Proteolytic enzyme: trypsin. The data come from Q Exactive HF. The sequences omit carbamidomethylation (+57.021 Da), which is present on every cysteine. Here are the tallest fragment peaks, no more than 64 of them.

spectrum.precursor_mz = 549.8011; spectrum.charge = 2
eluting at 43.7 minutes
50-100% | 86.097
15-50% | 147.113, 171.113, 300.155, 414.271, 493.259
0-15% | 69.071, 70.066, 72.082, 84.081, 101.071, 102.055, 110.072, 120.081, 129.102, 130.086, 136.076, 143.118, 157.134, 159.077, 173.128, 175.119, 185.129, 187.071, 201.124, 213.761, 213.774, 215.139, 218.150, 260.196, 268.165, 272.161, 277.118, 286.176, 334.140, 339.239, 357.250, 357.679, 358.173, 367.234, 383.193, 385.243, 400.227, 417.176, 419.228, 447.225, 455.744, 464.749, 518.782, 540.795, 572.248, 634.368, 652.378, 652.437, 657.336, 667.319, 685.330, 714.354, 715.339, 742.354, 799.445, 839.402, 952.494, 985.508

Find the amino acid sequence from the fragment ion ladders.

Precursor record: m/z 549.8011 | charge 2+ | neutral mass 1097.588 Da.

y ions read from the C-terminal end; the starting point is water plus a proton (19.018):
y1 147.113: +128.095 = K
y2 260.196: +113.083 = L/I
y3 357.250: +97.054 = P
y4 414.271: +57.021 = G
y6 652.378: +238.107 = a gap, perhaps H + T
y7 799.445: +147.067 = F
y 985.508: +186.063 = a gap, perhaps W, or A + D, or E + G
Intact peptide (MH+) less the final y ion: 113.09 = L/I

b series from the N-terminal end, starting value H+ (1.007):
b2 171.113: +170.106 = a gap, perhaps A + V, or G + L/I
b3 300.155: +129.042 = E
b4 447.225: +147.070 = F
b6 685.330: +238.105 = a gap, perhaps H + T
b7 742.354: +57.024 = G
b8 839.402: +97.048 = P
b9 952.494: +113.092 = L/I
Whole peptide (MH+, less water) minus the last b ion: 128.09 = K

From b 171.113, y 985.508 and the neutral mass: 57.02 = G

Sequence with mass gaps: LGEF{238.105}GPLK. Mass does not tell L from I, so L stands for either.

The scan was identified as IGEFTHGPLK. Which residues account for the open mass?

TH accounts for the 238.105 gap (calc. 238.107).
Total: 1097.587 Da calculated, 1097.588 Da from the precursor.

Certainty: 99%
Annotated peaks:
imm(P) 70.066
imm(K-NH3) 84.081
imm(L/I) 86.097
imm(E) 102.055
imm(H) 110.072
imm(F) 120.081
y1-H2O 129.102
y1-NH3 130.086
a2 143.118
y1 147.113
int. GE-CO 159.077
b2 171.113
int. GE 187.071
y2 260.196
int. GPL 268.165
a3 272.161
int. EF 277.118
b3 300.155
int. GEF 334.140
y3-H2O 339.239
y3 357.250
y7^2 400.227
y4 414.271
a4 419.228
b4 447.225
y8-H2O^2 455.744
y8^2 464.749
y9^2 493.259
precursor-H2O^2 540.795
y6-H2O 634.368
y6 652.378
a6 657.336
b6-H2O 667.319
b6 685.330
a7 714.354
b7 742.354
y7 799.445
b8 839.402
b9 952.494
y9 985.508